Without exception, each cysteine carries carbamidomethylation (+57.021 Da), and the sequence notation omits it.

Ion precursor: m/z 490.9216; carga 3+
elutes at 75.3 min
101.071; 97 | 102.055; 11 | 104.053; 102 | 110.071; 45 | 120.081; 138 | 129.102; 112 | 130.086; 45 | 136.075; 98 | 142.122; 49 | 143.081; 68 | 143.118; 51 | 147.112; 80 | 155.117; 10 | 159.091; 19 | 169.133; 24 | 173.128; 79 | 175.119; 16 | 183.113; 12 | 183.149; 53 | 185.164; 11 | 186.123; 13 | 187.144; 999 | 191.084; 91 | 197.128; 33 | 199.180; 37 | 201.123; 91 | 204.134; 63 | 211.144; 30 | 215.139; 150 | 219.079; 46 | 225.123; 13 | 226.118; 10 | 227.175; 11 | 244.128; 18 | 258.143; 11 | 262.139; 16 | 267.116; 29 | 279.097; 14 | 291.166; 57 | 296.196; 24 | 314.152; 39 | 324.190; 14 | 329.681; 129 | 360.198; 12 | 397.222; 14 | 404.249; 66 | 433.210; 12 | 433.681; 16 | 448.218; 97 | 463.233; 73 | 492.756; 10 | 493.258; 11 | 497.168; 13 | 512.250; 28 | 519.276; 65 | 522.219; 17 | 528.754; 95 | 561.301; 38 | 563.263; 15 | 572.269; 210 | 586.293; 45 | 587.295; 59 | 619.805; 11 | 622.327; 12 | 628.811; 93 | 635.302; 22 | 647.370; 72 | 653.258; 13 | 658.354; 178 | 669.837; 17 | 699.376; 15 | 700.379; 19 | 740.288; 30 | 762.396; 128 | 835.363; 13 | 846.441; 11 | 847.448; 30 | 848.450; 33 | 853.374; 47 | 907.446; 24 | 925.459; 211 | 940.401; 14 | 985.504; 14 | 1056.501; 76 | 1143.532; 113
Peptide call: unidentified
Observed mass: 1469.743 Da

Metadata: The sample under study is from Actinia fragacea. Sample conditions: material: nematocysts; extract: SDT buffer protein extract, trypsin digest. Protease for the digest: trypsin. The spectra were recorded on Q Exactive HF.